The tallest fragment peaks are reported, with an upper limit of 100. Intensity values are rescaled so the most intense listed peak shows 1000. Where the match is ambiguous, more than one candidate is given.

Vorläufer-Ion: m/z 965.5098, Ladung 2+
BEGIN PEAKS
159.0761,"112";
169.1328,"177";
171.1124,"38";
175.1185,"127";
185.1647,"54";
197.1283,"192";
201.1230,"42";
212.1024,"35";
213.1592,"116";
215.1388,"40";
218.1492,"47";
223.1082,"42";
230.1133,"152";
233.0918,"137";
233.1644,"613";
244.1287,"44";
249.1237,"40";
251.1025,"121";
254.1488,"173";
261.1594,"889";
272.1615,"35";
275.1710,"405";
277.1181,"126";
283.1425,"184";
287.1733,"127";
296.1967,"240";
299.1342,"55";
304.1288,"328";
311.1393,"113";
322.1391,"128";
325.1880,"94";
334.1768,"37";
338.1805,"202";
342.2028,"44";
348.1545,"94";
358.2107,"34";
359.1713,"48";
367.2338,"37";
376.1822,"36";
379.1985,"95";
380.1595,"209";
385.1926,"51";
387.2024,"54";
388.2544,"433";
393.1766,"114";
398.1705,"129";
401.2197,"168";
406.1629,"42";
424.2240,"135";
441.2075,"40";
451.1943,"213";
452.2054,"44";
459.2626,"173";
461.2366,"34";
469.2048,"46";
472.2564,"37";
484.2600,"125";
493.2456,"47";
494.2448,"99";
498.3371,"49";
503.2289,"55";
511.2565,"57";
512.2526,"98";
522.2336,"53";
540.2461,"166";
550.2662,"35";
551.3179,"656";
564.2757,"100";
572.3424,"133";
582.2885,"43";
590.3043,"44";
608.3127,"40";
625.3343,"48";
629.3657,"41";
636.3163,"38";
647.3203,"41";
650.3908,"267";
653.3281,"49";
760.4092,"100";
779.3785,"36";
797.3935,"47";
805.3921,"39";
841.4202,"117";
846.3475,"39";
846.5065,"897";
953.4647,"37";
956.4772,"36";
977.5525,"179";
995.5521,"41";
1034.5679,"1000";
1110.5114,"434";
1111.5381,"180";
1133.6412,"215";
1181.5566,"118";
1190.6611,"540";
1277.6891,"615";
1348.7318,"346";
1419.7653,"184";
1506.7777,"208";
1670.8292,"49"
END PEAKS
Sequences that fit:
1. IFYSAASGVGMPVVYLGAK - near certain
Mods: none
Bonds covered: 16 of 18
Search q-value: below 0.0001
Protein's organism: Ruegeria pomeroyi
Neutral mass: 1929.005 Da
Peak annotations: 1034.5679 is y(10), 846.5065 is y(8), 261.1594 is b(2), 551.3179 is y(5), 1277.6891 is y(13), 233.1644 is a(2), 1190.6611 is y(12), 388.2544 is y(4), 275.1710 is y(3), 1348.7318 is y(14), 304.1288 is int. YSA-H2O, 650.3908 is y(6), 296.1967 is int. PVV, 1133.6412 is y(11), 380.1595 is int. FYS-H2O, 1506.7777 is y(16), 197.1283 is int. PV, 1419.7653 is y(15), 283.1425 is int. FY-CO, 977.5525 is y(9), 169.1328 is int. PV-CO, 459.2626 is int. PVVY, 230.1133 is int. SAA, 233.0918 is int. YS-H2O, 424.2240 is b(3), 572.3424 is int. PVVYL, 398.1705 is int. FYS, 322.1391 is int. YSA, 251.1025 is int. YS, 1181.5566 is b(12), 393.1766 is int. YSAA, 311.1393 is int. FY, 159.0761 is int. SA, 564.2757 is b(5)-H2O, 511.2565 is b(4), 385.1926 is int. VGMP, 653.3281 is b(6), 625.3343 is a(6), 493.2456 is b(4)-H2O, 218.1492 is y(2), 797.3935 is b(8), 469.2048 is int. FYSA, 244.1287 is int. SGV, 582.2885 is b(5), 223.1082 is int. YS-CO, 201.1230 is y(2)-NH3, 629.3657 is int. PVVYLG, 171.1124 is int. LG, 953.4647 is b(10), 334.1768 is int. YLG, 779.3785 is b(8)-H2O, 212.1024 is int. SAA-H2O

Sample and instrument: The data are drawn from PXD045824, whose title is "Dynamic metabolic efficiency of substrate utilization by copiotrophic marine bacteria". Organisms in this study: Alteromonas macleodii and Ruegeria pomeroyi DSS-3. Experimental condition: strain: DSS-3; material: cells; medium: acetate. The proteins had been digested by trypsin. Data acquired on Orbitrap Fusion.